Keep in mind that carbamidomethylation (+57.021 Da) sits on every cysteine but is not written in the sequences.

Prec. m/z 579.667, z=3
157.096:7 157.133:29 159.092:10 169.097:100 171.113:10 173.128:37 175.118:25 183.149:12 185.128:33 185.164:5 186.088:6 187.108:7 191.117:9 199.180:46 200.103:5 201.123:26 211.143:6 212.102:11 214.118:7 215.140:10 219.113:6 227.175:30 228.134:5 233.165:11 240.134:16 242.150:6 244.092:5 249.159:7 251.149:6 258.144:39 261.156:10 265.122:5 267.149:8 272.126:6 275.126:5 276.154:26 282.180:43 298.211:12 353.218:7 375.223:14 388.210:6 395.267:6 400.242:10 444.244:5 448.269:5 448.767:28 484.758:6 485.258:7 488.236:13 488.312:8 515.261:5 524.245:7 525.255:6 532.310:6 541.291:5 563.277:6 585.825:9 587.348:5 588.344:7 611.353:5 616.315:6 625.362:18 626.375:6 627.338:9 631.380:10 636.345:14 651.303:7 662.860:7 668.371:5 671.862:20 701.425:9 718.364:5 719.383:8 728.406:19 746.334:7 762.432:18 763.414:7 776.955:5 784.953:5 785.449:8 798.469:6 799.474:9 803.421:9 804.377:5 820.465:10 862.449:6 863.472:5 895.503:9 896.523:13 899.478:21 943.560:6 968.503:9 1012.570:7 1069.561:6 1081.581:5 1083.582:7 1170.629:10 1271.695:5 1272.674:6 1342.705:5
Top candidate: PALLATSAIHHHLVEK
Conf.: very strong
Other contenders: none
Mods: none | Explained intensity: 37% | Bond coverage: 13 of 15 | Protein: Glutamate synthase [NADPH] large chain (gltB, Q1LI91) | Protein positions: 702-717 | Protein's organism: Cupriavidus metallidurans | Measured neutral mass: 1735.979 Da | Order not shown by the fragments: S7-A8, E15-K16
Annotation: b2 (169.097) | y2-H2O (258.144) | y2 (276.154) | b3 (282.180) | int(ALL) (298.211) | y3 (375.223) | int(IHH) (388.210) | b4 (395.267) | y4 (488.312) | y10^2 (585.825) | y5 (625.362) | y11-H2O^2 (627.338) | y11^2 (636.345) | y12-H2O^2 (662.860) | y12^2 (671.862) | y13^2 (728.406) | y6 (762.432) | y14^2 (784.953) | y14^2+i (785.449) | y15^2 (820.465) | y7 (899.478) | y8 (1012.570) | y10 (1170.629) | y11 (1271.695) | y12 (1342.705)

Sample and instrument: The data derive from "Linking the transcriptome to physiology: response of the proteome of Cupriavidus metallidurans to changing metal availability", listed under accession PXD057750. organism=Cupriavidus metallidurans CH34. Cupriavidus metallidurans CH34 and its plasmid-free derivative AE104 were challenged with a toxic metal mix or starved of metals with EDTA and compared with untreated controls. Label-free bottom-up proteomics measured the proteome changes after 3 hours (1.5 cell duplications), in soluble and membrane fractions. Sample details: medium: Tris-buffered mineral salt medium with sodium gluconate. The digesting enzyme was trypsin. Measured on Orbitrap Exploris 480 (HCD).